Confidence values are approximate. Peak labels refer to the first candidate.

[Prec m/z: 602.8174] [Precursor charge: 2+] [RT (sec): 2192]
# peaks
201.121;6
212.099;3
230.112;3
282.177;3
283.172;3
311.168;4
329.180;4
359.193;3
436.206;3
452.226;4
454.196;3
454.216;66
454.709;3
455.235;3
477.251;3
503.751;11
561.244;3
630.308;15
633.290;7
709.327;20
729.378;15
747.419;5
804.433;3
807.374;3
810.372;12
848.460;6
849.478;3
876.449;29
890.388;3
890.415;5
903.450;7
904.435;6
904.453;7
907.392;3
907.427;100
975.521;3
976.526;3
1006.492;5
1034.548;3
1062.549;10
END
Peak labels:
359.193 → y3+ +DPK
630.308 → y6+ +DGV
729.378 → y7+ +V
876.449 → y8+ +F
975.521 → y9+ +V
1062.549 → y10+ +S
230.112 → b3+ +AAS
329.180 → b4+ +V
311.168 → b4-H2O+
976.526 → y9+ M+1
Peptide matches: {"AASVFVDGVDPK": "99%"}
Mods: none; Elemental formula: C54H85N13O18; Error: +5.6 ppm; Protein match: Aldo/keto reductase (NEF87_003129, A0ABY6HWL0); Residues: 379-390; Order taken from the database: D7-V9, D10-K12

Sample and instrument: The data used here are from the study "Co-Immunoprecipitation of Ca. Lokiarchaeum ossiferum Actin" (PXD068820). This sample is of Candidatus Lokiarchaeum ossiferum origin. Sample details: material: formaldehyde-crosslinked cell lysate; treatment: anti-Lokiactin antibody pull-down; extract: immunoprecipitation, on-bead digest. Protein cleavage by trypsin. Acquisition instrument: timsTOF HT.